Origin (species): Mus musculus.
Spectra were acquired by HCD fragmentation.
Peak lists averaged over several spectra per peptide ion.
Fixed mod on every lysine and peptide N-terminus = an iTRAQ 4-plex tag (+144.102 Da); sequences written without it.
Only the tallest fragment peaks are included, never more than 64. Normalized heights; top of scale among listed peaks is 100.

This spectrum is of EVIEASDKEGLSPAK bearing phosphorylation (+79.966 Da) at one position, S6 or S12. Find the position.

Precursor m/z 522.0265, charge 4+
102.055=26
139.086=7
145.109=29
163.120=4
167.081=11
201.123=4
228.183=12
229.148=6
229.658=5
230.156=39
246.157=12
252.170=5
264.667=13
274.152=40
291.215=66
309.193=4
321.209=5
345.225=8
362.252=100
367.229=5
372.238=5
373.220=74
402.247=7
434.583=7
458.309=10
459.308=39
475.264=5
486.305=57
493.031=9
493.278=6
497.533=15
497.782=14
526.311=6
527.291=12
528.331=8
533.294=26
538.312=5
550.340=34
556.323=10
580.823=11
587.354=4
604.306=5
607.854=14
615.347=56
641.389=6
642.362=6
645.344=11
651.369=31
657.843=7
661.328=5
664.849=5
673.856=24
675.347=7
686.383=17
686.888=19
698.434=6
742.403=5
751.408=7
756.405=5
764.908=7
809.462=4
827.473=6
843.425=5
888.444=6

Site = S12; peptide = EVIEASDKEGLS[Phospho]PAK. The ions b8++ at 580.823, b9++ at 645.344 and b10++ at 673.856 fit S12 and not S6.

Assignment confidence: 0.99
Ion assignments: y1 291.22; y2 362.25; y3 459.31; y3++ 230.16; b1 274.15; b2 373.22; b3 486.31; b4 615.35; b5 686.38; b7 888.44; b8++ 580.82; b9++ 645.34; b10++ 673.86; y4-H3PO4 528.33; y4-H3PO4++ 264.67; y5-H3PO4++ 321.21; y6-H3PO4 698.43; y7-H3PO4 827.47; y8-H3PO4++ 550.34; y9-H3PO4++ 607.85; y10-H3PO4++ 651.37; y11-H3PO4++ 686.89; y12-H3PO4++ 751.41; b10-H2O++ 664.85; b12-H3PO4++ 764.91; a1 246.16; a2 345.23; a3 458.31; a4 587.35; precursor-H3PO4++++ 497.53; int KE 402.25; int SDK 475.26; int SDKE 604.31; immonium E 102.06; cleaved tag 145.11; precursor-H3PO4++++ iso1 497.78